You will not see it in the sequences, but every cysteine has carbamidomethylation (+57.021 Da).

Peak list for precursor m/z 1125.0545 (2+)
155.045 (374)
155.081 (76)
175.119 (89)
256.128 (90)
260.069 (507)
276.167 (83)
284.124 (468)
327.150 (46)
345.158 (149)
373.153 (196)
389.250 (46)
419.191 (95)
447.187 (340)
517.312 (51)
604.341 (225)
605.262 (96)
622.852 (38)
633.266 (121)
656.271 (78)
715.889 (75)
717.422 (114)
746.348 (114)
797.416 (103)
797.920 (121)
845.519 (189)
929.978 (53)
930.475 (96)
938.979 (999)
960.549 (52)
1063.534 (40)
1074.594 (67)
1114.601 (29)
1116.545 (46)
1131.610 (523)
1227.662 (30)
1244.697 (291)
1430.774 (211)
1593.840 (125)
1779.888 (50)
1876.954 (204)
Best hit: (ac)-CGLPGEYWLGNDKISQLTR
P(correct): 0.99
Mods: acetylation on the N-terminus; Calculated monoisotopic mass: 2248.0947 Da; Error: -0.1 ppm; Protein: Fibrinogen beta chain (FGB, P02675); Precursor neutral mass: 2248.094 Da
Fragment ions: 155.081 = internal PG, 175.119 = y1, 260.069 = b2, 276.167 = y2, 284.124 = internal PGE, 345.158 = a3, 373.153 = b3, 389.250 = y3, 447.187 = internal PGEY, 517.312 = y4, 604.341 = y5, 622.852 = y11(2+), 633.266 = internal PGEYW, 656.271 = b6, 715.889 = y12(2+), 717.422 = y6, 746.348 = internal PGEYWL, 797.416 = y13(2+), 797.920 = y13(2+) 13C, 845.519 = y7, 929.978 = y16-H2O(2+), 930.475 = y16-NH3(2+), 938.979 = y16(2+), 960.549 = y8, 1074.594 = y9, 1116.545 = prec-NH3(2+), 1131.610 = y10, 1227.662 = y11-NH3, 1244.697 = y11, 1430.774 = y12, 1593.840 = y13, 1779.888 = y15, 1876.954 = y16

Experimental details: Biological source: Homo sapiens. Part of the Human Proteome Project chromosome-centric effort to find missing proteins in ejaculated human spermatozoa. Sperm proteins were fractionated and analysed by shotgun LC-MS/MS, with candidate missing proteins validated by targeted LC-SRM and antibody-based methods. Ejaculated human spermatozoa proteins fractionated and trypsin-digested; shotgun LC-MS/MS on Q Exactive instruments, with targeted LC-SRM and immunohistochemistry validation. The sample: material: ejaculated spermatozoa. These are HCD spectra.